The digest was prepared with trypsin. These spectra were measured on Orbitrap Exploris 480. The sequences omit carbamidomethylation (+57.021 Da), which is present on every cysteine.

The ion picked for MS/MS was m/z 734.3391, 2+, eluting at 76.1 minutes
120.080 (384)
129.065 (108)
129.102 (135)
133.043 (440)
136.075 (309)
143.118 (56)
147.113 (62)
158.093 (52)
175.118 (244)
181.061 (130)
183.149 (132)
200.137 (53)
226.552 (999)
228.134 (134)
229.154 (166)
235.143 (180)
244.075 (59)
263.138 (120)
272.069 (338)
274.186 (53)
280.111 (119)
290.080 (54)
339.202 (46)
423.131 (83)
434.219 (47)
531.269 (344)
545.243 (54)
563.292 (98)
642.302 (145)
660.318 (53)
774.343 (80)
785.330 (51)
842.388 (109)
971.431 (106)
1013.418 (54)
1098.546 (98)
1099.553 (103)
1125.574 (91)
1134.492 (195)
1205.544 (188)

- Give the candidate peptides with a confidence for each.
  VYAYEFNGYWR [99%]

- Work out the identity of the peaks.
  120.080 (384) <imm. F>
129.065 (108) <n/a>
129.102 (135) <n/a>
133.043 (440) <n/a>
136.075 (309) <imm. Y>
143.118 (56) <n/a>
147.113 (62) <n/a>
158.093 (52) <y1-NH3>
175.118 (244) <y1>
181.061 (130) <n/a>
183.149 (132) <n/a>
200.137 (53) <n/a>
226.552 (999) <n/a>
228.134 (134) <n/a>
229.154 (166) <n/a>
235.143 (180) <a2>
244.075 (59) <n/a>
263.138 (120) <b2>
272.069 (338) <n/a>
274.186 (53) <n/a>
280.111 (119) <n/a>
290.080 (54) <n/a>
339.202 (46) <n/a>
423.131 (83) <n/a>
434.219 (47) <n/a>
531.269 (344) <n/a>
545.243 (54) <n/a>
563.292 (98) <n/a>
642.302 (145) <n/a>
660.318 (53) <n/a>
774.343 (80) <n/a>
785.330 (51) <n/a>
842.388 (109) <y6>
971.431 (106) <y7>
1013.418 (54) <n/a>
1098.546 (98) <n/a>
1099.553 (103) <n/a>
1125.574 (91) <n/a>
1134.492 (195) <y8>
1205.544 (188) <y9>